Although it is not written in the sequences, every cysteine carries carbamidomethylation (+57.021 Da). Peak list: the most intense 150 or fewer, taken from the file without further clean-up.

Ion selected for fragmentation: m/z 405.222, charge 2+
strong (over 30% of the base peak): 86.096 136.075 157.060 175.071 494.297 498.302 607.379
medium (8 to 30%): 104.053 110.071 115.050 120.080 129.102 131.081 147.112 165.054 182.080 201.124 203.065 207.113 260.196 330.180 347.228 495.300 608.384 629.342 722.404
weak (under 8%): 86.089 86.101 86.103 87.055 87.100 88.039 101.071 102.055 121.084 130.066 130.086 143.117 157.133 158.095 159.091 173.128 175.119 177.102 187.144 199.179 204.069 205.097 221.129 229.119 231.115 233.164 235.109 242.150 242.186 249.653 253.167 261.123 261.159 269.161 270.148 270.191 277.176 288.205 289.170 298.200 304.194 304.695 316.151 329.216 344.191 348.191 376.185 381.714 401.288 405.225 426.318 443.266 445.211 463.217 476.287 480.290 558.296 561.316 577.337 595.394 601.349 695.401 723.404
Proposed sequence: SDIFSIK (near certain, 99%)
Mods: none
Molecular formula: C37H60N8O12
Cleavages seen: 6 of 6
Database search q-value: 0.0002
Specificity: one end was not made by the enzyme
Order not shown by the fragments: none
What each peak is:
- y1, 147.112
- y2, 260.196
- y3, 347.228
- y4, 494.297
- y5, 607.379
- y5++, 304.194
- y6, 722.404
- b2, 203.065
- b3, 316.151
- b4, 463.217
- y1-H2O, 129.102
- y1-NH3, 130.086
- y2-H2O, 242.186
- y3-H2O, 329.216
- y4-H2O, 476.287
- b4-H2O, 445.211
- a2, 175.071
- precursor++, 405.225
- int SI-CO, 173.128
- int SI, 201.124
- int FS-CO, 207.113
- int DI, 229.119
- int IF-CO, 233.164
- int FS, 235.109
- int IF, 261.159
- int IFS-H2O, 330.180
- int IFS, 348.191
- int DIF, 376.185
- L/I immonium, 86.096
- D immonium, 88.039
- F immonium, 120.080
- F immonium isotope, 121.084
- b2 isotope, 204.069
- y5++ isotope, 304.695
- y4 isotope, 495.300
- y5 isotope, 608.384
- y6 isotope, 723.404

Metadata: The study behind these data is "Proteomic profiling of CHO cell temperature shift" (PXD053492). Origin (species): Cricetulus griseus. Conditions of this sample: strain: CHO-K1 (monoclonal antibody producing); material: cells; medium: SFM-II; treatment: temperature shift to 31 °C. The proteins were cleaved with trypsin. Instrument = Orbitrap Eclipse; fragmentation = HCD.